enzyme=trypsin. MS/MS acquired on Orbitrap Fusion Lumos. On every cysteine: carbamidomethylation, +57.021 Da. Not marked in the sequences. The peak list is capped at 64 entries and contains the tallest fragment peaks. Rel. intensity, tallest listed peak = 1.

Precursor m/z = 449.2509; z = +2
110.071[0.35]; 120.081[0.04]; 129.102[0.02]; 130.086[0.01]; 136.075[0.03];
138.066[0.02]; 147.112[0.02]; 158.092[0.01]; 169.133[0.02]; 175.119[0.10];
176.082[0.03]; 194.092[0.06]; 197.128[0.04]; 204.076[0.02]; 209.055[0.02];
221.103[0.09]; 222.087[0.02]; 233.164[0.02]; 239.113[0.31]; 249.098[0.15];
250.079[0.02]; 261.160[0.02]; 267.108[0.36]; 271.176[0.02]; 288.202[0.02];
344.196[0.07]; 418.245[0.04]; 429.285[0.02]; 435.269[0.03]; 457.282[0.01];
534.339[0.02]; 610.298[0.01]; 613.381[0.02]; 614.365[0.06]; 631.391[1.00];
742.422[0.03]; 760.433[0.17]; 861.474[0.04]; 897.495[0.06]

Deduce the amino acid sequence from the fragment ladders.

For the precursor at m/z 449.2509 in charge state 2+, the neutral mass is 896.487 Da.

y ladder, starting at 19.018 for water plus a proton, read from the C-terminus:
y1 175.119: +156.101 = R
y2 288.202: +113.083 = L/I
y3 435.269: +147.067 = F
y4 534.339: +99.070 = V
y5 631.391: +97.052 = P
y6 760.433: +129.042 = E
Difference between MH+ and the last y ion: 137.06 = H

b ions, from the N-terminus, starting at a proton (1.007):
b2 267.108: +266.101 = a gap that may be E + H (this step gives no order)
b? 610.298: +343.190 = a gap of unknown composition
Difference between MH+ less water and the last b ion: 269.19 = a gap that may be L/I + R (this step gives no order)

Peptide match HEPVFIR; calc. mass 896.487 Da. Caveat: nothing in these steps tells L from I.

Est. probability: 0.99
Fragment ions:
ion	m/z
imm H	110.071
imm F	120.081
y1-17	158.092
internal PV-28	169.133
y1	175.119
internal PV	197.128
internal FI-28	233.164
a2	239.113
b2-18	249.098
internal FI	261.160
b2	267.108
y2-17	271.176
y2	288.202
internal PVF	344.196
y3-17	418.245
y3	435.269
internal PVFI	457.282
y4	534.339
b5	610.298
y5-17	614.365
y5	631.391
y6-18	742.422
y6	760.433
precursor	897.495